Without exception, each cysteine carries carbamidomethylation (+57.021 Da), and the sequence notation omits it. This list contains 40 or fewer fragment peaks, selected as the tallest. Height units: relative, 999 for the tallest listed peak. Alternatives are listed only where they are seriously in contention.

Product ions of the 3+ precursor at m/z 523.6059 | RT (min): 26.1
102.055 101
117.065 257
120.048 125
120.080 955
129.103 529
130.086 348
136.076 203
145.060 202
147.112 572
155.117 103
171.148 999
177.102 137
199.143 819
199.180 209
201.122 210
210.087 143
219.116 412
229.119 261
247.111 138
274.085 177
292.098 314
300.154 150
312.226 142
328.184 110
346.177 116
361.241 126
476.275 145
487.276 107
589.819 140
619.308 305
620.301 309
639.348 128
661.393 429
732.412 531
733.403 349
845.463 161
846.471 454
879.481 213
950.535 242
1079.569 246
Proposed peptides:
* GSM[+15.9949]VVEAFAGKDTLK - firm, 99%
Modifications: oxidation on M3; Molecular formula: C68H113N17O23S; Calculated monoisotopic mass: 1567.7916 Da; Error: +2.7 ppm; Matched intensity: 76%
Identified fragments:
Imm-E	102.055
a2	117.065
Imm-F	120.080
y1-H2O	129.103
y1-NH3	130.086
b2	145.060
y1	147.112
int VV-CO	171.148
int VV	199.143
int VE-CO	201.122
int M[+15.9949]V-CO	219.116
int VE	229.119
int M[+15.9949]V	247.111
b3-H2O	274.085
b3	292.098
int VEA	300.154
int VVE	328.184
int M[+15.9949]VV	346.177
y3	361.241
y4	476.275
y11++	589.819
y12++	639.348
y6	661.393
y7	732.412
y8	879.481
y9	950.535
y10	1079.569

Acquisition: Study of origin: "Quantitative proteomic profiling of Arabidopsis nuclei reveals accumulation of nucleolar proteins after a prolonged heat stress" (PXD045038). The sample derives from Arabidopsis thaliana. The sample: strain: Col-0; material: seedling nuclei; time: 15-day-old seedlings; medium: MS medium with 1% sucrose; extract: nuclear protein extract. Proteolysis was carried out with trypsin. Run on Q Exactive Plus.